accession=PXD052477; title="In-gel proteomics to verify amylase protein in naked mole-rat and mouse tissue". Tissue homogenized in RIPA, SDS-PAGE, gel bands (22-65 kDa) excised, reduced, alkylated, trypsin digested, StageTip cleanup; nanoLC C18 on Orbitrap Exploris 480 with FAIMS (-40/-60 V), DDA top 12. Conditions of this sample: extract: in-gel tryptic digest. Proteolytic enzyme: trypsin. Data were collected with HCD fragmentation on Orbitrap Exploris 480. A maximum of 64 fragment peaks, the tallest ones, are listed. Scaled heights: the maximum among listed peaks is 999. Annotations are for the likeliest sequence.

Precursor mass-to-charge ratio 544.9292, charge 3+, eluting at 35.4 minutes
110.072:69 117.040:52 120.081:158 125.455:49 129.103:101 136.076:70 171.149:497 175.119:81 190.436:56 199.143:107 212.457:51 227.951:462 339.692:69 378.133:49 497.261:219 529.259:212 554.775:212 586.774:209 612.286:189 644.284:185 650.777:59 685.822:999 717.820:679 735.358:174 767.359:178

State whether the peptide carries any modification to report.
Yes, modified as follows: oxidation on M11.

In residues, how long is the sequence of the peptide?
It has 13 residues.

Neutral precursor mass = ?
The neutral mass is 1631.766 Da, from (m/z − 1.00728) × 3.

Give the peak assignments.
{"y_1+": 175.119, "y_5++": 339.692, "y_8++": 529.259, "y_9++": 586.774, "y_10++": 644.284, "y_11++": 717.820, "y_12++": 767.359, "b_2+": 199.143, "y_8-CH4SO++": 497.261, "y_9-CH4SO++": 554.775, "y_10-CH4SO++": 612.286, "y_11-CH4SO++": 685.822, "y_12-CH4SO++": 735.358, "a_2+": 171.149, "internal FDD": 378.133, "imm(F)": 120.081, "imm(Y)": 136.076}

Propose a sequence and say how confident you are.
VVFDDTYDRSM[Oxidation]LR
Certainty: 0.99

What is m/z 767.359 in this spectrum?
The peak at m/z 767.359 comes from y_12++, that is, the last 12 residues (VFDDTYDRSMLR), charge 2+.

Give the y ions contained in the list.
y1, y5, y8, y9, y10, y11 and y12.

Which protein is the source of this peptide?
Carbonic anhydrase 3 (Ca3, P16015, Mus musculus), residues 68 to 80 (shared; other genes: 2).